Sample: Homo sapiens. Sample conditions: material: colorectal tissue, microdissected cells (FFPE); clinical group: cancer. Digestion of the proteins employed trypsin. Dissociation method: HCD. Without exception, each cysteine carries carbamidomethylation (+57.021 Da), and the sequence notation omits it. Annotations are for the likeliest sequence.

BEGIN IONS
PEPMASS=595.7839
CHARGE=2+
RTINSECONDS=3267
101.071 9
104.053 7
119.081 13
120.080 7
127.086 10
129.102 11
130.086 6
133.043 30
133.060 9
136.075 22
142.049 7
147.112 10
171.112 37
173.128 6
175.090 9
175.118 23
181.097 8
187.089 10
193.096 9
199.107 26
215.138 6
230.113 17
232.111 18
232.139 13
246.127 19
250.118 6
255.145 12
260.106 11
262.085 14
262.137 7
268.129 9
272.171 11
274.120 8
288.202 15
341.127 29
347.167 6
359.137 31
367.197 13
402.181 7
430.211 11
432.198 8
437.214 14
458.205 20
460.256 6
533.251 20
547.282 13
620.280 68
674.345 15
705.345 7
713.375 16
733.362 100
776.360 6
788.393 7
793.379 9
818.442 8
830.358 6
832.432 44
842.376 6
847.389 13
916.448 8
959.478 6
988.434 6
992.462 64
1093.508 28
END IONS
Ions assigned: 133.043 (imm C(cam)) | 171.112 (a2) | 175.118 (y1) | 181.097 (b2-H2O) | 199.107 (b2) | 232.111 (int. CV-CO) | 255.145 (y2-NH3) | 260.106 (int. CV) | 262.085 (int. TC) | 272.171 (y2) | 341.127 (b3-H2O) | 359.137 (b3) | 430.211 (a4) | 432.198 (y3) | 458.205 (b4) | 533.251 (y4) | 620.280 (y5) | 733.362 (y6) | 832.432 (y7) | 992.462 (y8) | 1093.508 (y9)
Interpretation: PTCVISTCPR
Conf.: 99%
Theoretical neutral mass: 1189.5584 Da
Backbone bonds with an ion: 9 of 9
Neutral mass: 1189.553 Da
Order not shown by the fragments: none